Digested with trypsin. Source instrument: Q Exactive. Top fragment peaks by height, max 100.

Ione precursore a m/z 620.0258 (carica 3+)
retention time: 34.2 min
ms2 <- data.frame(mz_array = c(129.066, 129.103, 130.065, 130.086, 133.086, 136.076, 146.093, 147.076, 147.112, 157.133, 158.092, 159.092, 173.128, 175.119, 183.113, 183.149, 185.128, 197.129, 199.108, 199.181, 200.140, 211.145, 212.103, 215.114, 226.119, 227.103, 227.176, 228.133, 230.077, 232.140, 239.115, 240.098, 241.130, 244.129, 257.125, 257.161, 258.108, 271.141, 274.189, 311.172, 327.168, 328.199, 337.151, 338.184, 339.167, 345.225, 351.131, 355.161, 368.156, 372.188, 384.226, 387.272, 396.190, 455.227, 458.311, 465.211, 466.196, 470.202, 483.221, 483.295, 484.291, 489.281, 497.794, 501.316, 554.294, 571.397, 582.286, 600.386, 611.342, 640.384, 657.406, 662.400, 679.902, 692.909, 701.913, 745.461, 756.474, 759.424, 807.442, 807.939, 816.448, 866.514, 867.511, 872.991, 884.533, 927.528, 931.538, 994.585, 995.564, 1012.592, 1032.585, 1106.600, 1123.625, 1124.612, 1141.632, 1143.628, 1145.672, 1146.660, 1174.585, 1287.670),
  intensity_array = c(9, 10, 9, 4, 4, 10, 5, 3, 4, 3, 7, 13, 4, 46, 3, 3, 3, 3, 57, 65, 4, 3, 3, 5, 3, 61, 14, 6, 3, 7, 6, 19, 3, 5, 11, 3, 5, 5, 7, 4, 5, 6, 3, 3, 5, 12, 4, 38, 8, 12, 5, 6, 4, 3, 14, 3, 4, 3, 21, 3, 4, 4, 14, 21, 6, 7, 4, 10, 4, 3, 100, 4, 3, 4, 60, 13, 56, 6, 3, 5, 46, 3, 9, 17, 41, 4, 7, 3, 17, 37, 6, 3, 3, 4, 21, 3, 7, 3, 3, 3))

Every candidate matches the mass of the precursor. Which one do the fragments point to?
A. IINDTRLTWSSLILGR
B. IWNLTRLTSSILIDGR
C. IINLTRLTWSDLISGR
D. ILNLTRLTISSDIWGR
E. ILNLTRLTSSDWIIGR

Answer: A (IINDTRLTWSSLILGR).

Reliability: 0.99
Fragment assignments:
a2 199.181
y12(2+) 701.913
y14(2+) 816.448
y1 175.119
y15(2+) 872.991
b2 227.176
y4 458.311
y7 745.461
imm. W 159.092
y3 345.225
y10 1145.672
y5 571.397
y8 931.538
y2 232.140
y1-NH3 158.092
y3-NH3 328.199
y13(2+) 759.424
y9 1032.585
y2-NH3 215.114
y14-NH3(2+) 807.939
b8 927.528
y12-H2O(2+) 692.909
y14-H2O(2+) 807.442
b11 1287.670